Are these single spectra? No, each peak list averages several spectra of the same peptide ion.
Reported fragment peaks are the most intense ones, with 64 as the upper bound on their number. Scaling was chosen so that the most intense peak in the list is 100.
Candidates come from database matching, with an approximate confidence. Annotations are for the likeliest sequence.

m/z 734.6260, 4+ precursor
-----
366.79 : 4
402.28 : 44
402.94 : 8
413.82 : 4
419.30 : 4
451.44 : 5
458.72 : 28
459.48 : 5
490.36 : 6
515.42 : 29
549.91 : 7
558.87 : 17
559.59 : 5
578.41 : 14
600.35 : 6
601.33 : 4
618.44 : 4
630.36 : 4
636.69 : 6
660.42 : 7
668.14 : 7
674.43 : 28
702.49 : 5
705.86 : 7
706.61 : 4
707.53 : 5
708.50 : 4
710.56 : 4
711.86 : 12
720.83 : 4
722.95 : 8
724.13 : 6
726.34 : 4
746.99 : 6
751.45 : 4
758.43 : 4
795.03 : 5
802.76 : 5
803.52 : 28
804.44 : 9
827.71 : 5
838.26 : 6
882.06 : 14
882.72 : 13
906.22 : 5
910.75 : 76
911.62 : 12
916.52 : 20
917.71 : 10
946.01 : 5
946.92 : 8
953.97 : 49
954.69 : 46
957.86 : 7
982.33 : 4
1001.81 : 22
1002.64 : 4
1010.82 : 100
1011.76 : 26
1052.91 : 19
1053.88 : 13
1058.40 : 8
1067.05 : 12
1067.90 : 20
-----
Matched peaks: 722.95 y13(2+) | 758.43 y14(2+) | 882.06 y16(2+) | 910.75 y17(2+) | 953.97 y18(2+) | 1010.82 y19(2+) | 1067.05 y20(2+) | 711.86 y20(3+) | 419.30 b1 | 490.36 b2 | 618.44 b3 | 803.52 b5 | 402.28 b5(2+) | 916.52 b6 | 515.42 b7(2+) | 600.35 b3-18 | 804.44 b5 13C | 917.71 b6 13C
Leading candidate: (itraq8)-NAQNAILSGC(cam)SAGALAAILHC(cam)DTFR
Estimated probability: 0.90
Source protein: Pectin acetylesterase 7 (PAE7, Q940J8)

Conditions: Biological source: Arabidopsis thaliana. MS/MS fragmentation: CID. The fragment scans are low resolution (about ±0.5 m/z).